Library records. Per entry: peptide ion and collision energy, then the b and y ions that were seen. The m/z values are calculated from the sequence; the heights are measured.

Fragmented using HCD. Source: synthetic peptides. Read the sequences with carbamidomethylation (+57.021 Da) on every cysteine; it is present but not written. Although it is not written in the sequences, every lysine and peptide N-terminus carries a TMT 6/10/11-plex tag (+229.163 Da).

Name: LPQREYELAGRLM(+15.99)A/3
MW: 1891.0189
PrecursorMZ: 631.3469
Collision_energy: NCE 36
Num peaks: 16
237.090 16 y2
343.254 100 b1
350.174 7 y3
362.737 34 b4(2+)
427.258 13 b5(2+)
563.297 16 y5
568.366 19 b3
573.311 64 b7(2+)
629.853 41 b8(2+)
634.334 26 y6
665.372 44 b9(2+)
693.883 27 b10(2+)
747.418 31 y7
775.393 36 y13(2+)
876.461 11 y8
1039.524 9 y9

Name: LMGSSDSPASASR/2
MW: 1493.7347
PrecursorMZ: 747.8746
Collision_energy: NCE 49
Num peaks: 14
175.119 93 y1
262.151 18 y2
333.188 15 y3
343.254 100 b1
420.220 14 y4
474.295 37 b2
531.316 34 b3
588.310 35 y6
618.348 26 b4
675.342 86 y7
705.380 12 b5
790.369 4 y8
820.407 74 b6
907.439 27 b7

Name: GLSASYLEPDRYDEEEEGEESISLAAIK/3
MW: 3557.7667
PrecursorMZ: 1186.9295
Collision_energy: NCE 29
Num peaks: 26
376.276 100 y1
489.360 50 y2
560.397 50 y3
631.434 25 y4
808.440 25 b6
831.550 50 y6
848.923 75 b13(2+)
913.444 25 b14(2+)
977.965 25 b15(2+)
1031.666 25 y8
1042.487 50 b16(2+)
1050.567 75 b8
1107.008 50 b17(2+)
1149.071 100 y18(2+)
1200.040 25 b19(2+)
1255.111 75 y20(2+)
1262.647 25 b10
1264.561 50 b20(2+)
1308.077 50 b21(2+)
1364.619 50 b22(2+)
1408.135 25 b23(2+)
1500.196 50 b25(2+)
1501.222 25 y24(2+)
1535.714 25 b26(2+)
1536.740 25 y25(2+)
1592.256 25 b27(2+)

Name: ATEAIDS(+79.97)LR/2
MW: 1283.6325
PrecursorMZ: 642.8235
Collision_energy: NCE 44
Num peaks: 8
175.119 100 y1
288.203 29 y2
301.207 34 b1
402.255 17 b2
531.298 60 b3
602.335 72 b4
715.419 18 b5
830.446 11 b6